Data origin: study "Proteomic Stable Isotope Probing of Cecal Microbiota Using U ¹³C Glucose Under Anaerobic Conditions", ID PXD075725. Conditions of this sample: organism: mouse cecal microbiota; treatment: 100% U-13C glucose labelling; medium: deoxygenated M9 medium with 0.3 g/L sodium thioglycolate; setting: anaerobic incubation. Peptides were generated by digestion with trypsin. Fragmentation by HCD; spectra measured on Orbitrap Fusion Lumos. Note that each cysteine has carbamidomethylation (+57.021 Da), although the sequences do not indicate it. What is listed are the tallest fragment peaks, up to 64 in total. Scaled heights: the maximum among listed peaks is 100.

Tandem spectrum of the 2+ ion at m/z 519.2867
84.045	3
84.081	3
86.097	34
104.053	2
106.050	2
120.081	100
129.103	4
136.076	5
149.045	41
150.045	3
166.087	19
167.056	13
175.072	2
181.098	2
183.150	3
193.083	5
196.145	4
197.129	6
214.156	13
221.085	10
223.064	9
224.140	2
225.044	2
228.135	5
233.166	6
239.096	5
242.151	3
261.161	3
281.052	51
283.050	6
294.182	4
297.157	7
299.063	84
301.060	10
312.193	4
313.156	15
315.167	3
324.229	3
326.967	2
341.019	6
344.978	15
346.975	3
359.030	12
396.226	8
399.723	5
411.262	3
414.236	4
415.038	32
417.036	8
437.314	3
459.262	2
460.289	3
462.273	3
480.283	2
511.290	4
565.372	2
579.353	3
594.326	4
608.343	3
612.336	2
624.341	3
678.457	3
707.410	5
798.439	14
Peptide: VQSVPTLFF (confidence 99%)
PTMs: none; Elemental formula: C51H76N10O13; Theoretical neutral mass: 1036.5593 Da; Precursor error: -0.5 ppm; Explained intensity: 35%; Bond coverage: 7 of 8; Residues the ladder does not order: V1-Q2
Fragment annotation: 166.087 -> y1 | 313.156 -> y2 | 624.341 -> y5 | 228.135 -> b2 | 315.167 -> b3 | 414.236 -> b4 | 511.290 -> b5 | 612.336 -> b6 | 297.157 -> b3-H2O | 396.226 -> b4-H2O | 594.326 -> b6-H2O | 707.410 -> b7-H2O | 294.182 -> internal-PTL-H2O | 312.193 -> internal-PTL | 411.262 -> internal-VPTL | 459.262 -> internal-PTLF | 84.045 -> immonium Q-NH3 | 86.097 -> immonium L/I | 120.081 -> immonium F